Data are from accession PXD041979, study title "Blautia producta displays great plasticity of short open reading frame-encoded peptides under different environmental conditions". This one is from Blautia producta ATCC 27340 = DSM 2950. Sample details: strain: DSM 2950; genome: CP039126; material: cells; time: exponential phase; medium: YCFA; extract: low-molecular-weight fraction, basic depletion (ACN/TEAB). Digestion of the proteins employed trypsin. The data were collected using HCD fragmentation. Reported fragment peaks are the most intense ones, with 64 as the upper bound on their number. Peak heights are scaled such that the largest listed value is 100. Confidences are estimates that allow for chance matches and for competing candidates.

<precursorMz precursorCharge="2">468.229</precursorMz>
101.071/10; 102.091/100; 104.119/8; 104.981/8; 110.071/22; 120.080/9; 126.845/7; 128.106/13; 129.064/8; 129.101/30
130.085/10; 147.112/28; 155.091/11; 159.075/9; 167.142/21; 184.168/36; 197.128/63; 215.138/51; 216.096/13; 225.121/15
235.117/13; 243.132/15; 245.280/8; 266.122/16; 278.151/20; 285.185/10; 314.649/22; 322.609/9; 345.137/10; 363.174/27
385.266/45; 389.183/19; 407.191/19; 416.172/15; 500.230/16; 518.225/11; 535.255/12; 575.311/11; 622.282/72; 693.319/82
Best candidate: ELASQEMK
Assignment confidence: 99%
Theoretical neutral mass: 934.4430 Da | Intensity explained: 45% | From protein: Substrate-binding domain-containing protein (GXM18_24940, A0ABX6JE27) | Taxon: Blautia producta
Fragment ions:
101.071/10 [Q immonium]; 102.091/100 [none]; 104.119/8 [none]; 104.981/8 [none]; 110.071/22 [none]; 120.080/9 [none]; 126.845/7 [none]; 128.106/13 [none]; 129.064/8 [none]; 129.101/30 [y1-H2O]
130.085/10 [y1-NH3]; 147.112/28 [y1]; 155.091/11 [none]; 159.075/9 [none]; 167.142/21 [none]; 184.168/36 [none]; 197.128/63 [none]; 215.138/51 [a2]; 216.096/13 [none]; 225.121/15 [b2-H2O]
235.117/13 [none]; 243.132/15 [b2]; 245.280/8 [none]; 266.122/16 [none]; 278.151/20 [y2]; 285.185/10 [none]; 314.649/22 [none]; 322.609/9 [none]; 345.137/10 [int SQE]; 363.174/27 [none]
385.266/45 [none]; 389.183/19 [y3-H2O]; 407.191/19 [y3]; 416.172/15 [int ASQE]; 500.230/16 [none]; 518.225/11 [y4-NH3]; 535.255/12 [y4]; 575.311/11 [none]; 622.282/72 [y5]; 693.319/82 [y6]